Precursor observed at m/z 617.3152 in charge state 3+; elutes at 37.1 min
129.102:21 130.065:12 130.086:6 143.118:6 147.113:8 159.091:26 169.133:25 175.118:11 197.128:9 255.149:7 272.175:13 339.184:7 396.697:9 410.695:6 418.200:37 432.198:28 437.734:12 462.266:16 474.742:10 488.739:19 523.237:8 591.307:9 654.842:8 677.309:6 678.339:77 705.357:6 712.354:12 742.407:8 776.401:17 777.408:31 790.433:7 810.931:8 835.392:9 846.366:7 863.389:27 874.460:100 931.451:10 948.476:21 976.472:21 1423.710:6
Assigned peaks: 175.12 (y_1), 462.27 (y_4), 591.31 (y_5), 678.34 (y_6), 777.41 (y_7), 874.46 (y_8), 437.73 (y_8(2+)), 742.41 (y_13(2+)), 810.93 (y_14(2+)), 523.24 (b_4), 677.31 (b_6), 863.39 (b_7), 432.20 (b_7(2+)), 976.47 (b_8), 488.74 (b_8(2+)), 846.37 (b_7-17), 835.39 (a_7), 948.48 (a_8), 169.13 (int(PV-28)), 197.13 (int(PV)), 159.09 (imm. W)
Proposed sequence: [Carbamyl]-DAHRPGWLPVSESVTR
Conf.: 0.99
Formula: C80H124N26O25 | Monoisotopic mass: 1848.9231 Da | Precursor error: +0.4 ppm | Intensity explained: 70% | Bond coverage: 11 of 15 | From protein: Titin (TTN, Q8WZ42) | Residues: 30800-30815 | Organism: Homo sapiens | Precursor neutral mass: 1848.924 Da

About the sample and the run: The sample material stems from Homo sapiens. Recorded for this sample: clinical group: histologically normal; time: fetal; material: heart; extract: basic reversed-phase peptide fractionation; method: basic reversed-phase fractionation, LTQ Orbitrap Elite; fraction: 04. Proteins were subjected to digestion with trypsin. Dissociation method: HCD.